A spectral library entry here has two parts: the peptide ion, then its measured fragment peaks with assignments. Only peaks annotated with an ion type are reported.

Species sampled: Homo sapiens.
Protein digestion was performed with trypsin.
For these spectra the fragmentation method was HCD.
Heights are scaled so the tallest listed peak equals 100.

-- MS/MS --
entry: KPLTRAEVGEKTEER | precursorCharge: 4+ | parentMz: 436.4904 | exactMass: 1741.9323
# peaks
• 158.0926 1 "y1-NH3"
• 175.1189 11 "y1"
• 183.1491 12 "internal PL-CO"
• 211.1440 3 "internal PL"
• 226.1545 1 "b2"
• 231.0974 1 "internal TE"
• 258.6245 2 "y4-H2O++"
• 267.6293 2 "y4++"
• 304.1616 20 "y2"
• 323.1624 2 "y5-NH3++"
• 331.6768 7 "y5++"
• 404.4666 7 "y14++++"
• 424.7091 7 "y7++"
• 432.2351 10 "parent-NH3++++"
• 432.4848 8 "parent-NH3++++ iso1"
• 433.2040 13 "y3"
• 474.2437 9 "y8++"
• 506.6020 12 "y13+++"
• 534.2517 35 "y4"
• 538.9529 100 "y14+++"
• 662.3472 8 "y5"
• 668.3721 14 "internal PLTRAE"
• 694.3500 3 "y12-NH3++"
• 702.8569 18 "y12++"
• 750.8899 4 "y13-NH3++"
• 759.3985 20 "y13++"
• 848.4131 7 "y7"
• 947.4789 2 "y8"
• 1081.6017 4 "b10"
P(correct): 0.99